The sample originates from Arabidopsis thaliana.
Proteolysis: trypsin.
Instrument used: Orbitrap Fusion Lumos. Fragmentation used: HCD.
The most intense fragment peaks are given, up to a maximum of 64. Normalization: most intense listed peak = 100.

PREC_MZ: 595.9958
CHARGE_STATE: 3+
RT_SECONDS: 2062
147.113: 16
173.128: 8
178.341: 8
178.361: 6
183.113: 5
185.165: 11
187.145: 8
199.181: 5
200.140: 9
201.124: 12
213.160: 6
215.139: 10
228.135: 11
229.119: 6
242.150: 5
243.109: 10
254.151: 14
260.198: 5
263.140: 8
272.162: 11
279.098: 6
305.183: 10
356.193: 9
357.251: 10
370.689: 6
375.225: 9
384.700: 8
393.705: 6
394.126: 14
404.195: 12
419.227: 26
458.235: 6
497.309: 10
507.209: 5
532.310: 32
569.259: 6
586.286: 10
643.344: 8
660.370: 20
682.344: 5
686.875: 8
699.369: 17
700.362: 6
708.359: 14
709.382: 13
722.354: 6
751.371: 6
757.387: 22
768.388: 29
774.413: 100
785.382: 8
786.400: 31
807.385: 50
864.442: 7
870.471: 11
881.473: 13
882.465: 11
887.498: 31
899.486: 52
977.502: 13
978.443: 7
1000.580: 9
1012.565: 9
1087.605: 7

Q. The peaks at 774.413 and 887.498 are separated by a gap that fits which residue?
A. The residue matching the gap of 113.085 is leucine or isoleucine (L/I), residue mass 113.084.

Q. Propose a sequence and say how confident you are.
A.
1. AKEEQLSLINQLNSAK - 0.99

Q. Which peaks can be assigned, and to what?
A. {"y(1)": 147.113, "b(2)-NH3": 183.113, "b(2)": 200.140, "y(2)-NH3": 201.124, "internal-IN": 228.135, "internal-QL": 242.150, "internal-NQ": 243.109, "y(3)": 305.183, "internal-INQ": 356.193, "b(7)-H2O++": 384.700, "b(7)++": 393.705, "y(4)": 419.227, "y(5)": 532.310, "b(5)-NH3": 569.259, "b(5)": 586.286, "y(6)-NH3": 643.344, "y(6)": 660.370, "b(6)-NH3": 682.344, "b(6)": 699.369, "y(7)-NH3": 757.387, "b(7)-H2O": 768.388, "y(7)": 774.413, "b(7)": 786.400, "y(8)-NH3": 870.471, "b(8)-H2O": 881.473, "b(8)-NH3": 882.465, "y(8)": 887.498, "b(8)": 899.486, "y(9)": 1000.580, "b(9)": 1012.565, "y(10)": 1087.605}

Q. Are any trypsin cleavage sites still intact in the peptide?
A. Missed cleavage count: 1; located after K2.

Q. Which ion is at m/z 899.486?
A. For m/z 899.486, the assignment is b(8): the first 8 residues (AKEEQLSL), charge 1+.

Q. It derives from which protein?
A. MAR-binding filament-like protein 1 (MFP1, Q9LW85), residues 197 to 212 (not unique: other genes encoding it, 2).

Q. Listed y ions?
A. y1, y3, y4, y5, y6, y7, y8, y9 and y10.